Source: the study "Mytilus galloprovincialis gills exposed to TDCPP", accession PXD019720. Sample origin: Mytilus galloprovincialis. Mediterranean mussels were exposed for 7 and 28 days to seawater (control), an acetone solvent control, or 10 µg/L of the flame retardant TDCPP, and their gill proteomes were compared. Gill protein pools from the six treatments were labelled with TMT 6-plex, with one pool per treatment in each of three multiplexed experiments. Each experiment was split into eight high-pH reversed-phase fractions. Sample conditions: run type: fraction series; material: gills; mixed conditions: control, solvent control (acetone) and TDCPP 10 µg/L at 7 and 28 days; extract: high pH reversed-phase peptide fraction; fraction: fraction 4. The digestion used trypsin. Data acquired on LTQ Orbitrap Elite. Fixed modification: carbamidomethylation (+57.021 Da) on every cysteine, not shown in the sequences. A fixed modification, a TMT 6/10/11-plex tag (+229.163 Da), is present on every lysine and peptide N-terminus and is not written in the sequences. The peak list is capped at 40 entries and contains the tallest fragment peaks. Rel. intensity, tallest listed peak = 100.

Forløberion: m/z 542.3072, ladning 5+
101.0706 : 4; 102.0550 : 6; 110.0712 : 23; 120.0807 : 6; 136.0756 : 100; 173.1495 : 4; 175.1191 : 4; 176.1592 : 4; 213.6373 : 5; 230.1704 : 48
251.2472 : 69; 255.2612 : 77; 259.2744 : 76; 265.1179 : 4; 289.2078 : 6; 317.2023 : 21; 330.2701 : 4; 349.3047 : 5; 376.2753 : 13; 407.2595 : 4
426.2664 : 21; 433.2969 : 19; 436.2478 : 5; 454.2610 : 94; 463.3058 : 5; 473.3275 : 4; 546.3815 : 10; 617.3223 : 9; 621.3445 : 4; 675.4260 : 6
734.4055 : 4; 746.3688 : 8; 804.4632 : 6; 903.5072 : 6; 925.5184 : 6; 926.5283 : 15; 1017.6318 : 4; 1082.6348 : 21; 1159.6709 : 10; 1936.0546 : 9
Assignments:
m/z 136.08: immonium Y
m/z 454.26: b2
m/z 230.17: intact tag
m/z 110.07: immonium H
m/z 426.27: a2
m/z 317.20: b1
m/z 433.30: y2
m/z 376.28: y1
m/z 546.38: y3
m/z 617.32: b3
m/z 746.37: b4
m/z 289.21: a1
m/z 675.43: y4
m/z 102.06: immonium E
m/z 804.46: y5
m/z 436.25: b2-18
m/z 101.07: immonium Q
Putative peptide: SHYEQDEAKKEELGK (prob. 0.99)
Chemical formula: C108[13C]16H199N25[15N]4O37
Calculated mass: 2706.5000 Da
Share of listed intensity explained: 53%
Source protein: Prostaglandin-H2 D-isomerase / glutathione transferase (MGAL_10B026013, A0A8B6DV09)
Order taken from the database: Q5-K10